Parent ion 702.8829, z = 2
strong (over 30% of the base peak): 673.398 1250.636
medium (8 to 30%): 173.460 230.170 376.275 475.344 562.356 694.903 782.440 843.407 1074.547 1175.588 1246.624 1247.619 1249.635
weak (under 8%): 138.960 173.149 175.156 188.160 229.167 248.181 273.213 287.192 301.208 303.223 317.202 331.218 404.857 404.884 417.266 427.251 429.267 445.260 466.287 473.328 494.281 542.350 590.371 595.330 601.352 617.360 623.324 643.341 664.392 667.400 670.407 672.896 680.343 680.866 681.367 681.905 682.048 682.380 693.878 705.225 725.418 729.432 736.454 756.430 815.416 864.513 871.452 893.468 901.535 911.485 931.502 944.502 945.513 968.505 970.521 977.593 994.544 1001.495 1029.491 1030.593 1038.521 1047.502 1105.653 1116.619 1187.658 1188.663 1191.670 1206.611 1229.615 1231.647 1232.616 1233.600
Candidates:
- (tmt)-TYEGYWK(tmt) (confident, 99%)
Modified residues: a TMT 6/10/11-plex tag on the N-terminus and a TMT 6/10/11-plex tag on K7 | Monoisotopic mass: 1403.7491 Da | Matched intensity: 28% | Backbone bonds with an ion: 6 of 6 | Species: Homo sapiens
Annotated peaks: whole tag (230.17), a1 (303.22), b1 (331.22), y1 (376.28), a2 (466.29), b2 (494.28), y2 (562.36), a3 (595.33), b3 (623.32), b4 (680.34), precursor-H2O 2+ (693.88), y3 (725.42), y4 (782.44), a5 (815.42), b5 (843.41), y5-H2O (893.47), y5 (911.49), a6 (1001.50), b6 (1029.49), y6 (1074.55)

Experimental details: Sample species: Homo sapiens. The digesting enzyme was trypsin. Acquisition: HCD on Orbitrap Fusion.